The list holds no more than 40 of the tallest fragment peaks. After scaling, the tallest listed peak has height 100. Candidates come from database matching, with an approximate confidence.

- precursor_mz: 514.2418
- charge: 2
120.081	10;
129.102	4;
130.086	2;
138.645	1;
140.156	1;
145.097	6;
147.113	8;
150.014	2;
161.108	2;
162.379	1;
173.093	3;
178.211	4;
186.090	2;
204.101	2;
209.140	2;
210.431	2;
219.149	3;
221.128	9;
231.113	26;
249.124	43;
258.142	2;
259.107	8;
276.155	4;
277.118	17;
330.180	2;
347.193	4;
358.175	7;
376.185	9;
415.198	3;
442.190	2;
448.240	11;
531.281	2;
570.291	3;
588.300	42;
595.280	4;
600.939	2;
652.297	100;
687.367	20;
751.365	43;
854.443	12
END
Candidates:
#1 EFVGM[+15.9949]TAEK	high, 99%
Mods: oxidation on M5 | Molecular formula: C44H70N10O16S | Monoisotopic mass: 1026.4692 Da | Mass error: -0.1 ppm | Share of listed intensity explained: 82% | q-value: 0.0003 | Stretches of unproven order: E1-F2
Fragment matches:
ion	m/z
F immonium	120.081
y1-H2O	129.102
y1-NH3	130.086
internal TA-CO	145.097
y1	147.113
internal TA	173.093
a2	249.124
y2-H2O	258.142
b2-H2O	259.107
y2	276.155
b2	277.118
y3	347.193
b3-H2O	358.175
b3	376.185
b4-H2O	415.198
y4	448.240
y5-CH4SO	531.281
y6-CH4SO	588.300
y5	595.280
y6	652.297
y7-CH4SO	687.367
y7	751.365

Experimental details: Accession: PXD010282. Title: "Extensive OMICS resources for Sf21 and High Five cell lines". Organisms in this study: Spodoptera frugiperda and Trichoplusia ni. Recorded for this sample: strain: High Five; material: cells; extract: tryptic peptides, high pH reversed-phase prefractionated; method: MaxQuant Andromeda peak list, HCD FTMS. Protein digestion was performed with trypsin. Note that fragments of known charge are reported as if singly charged.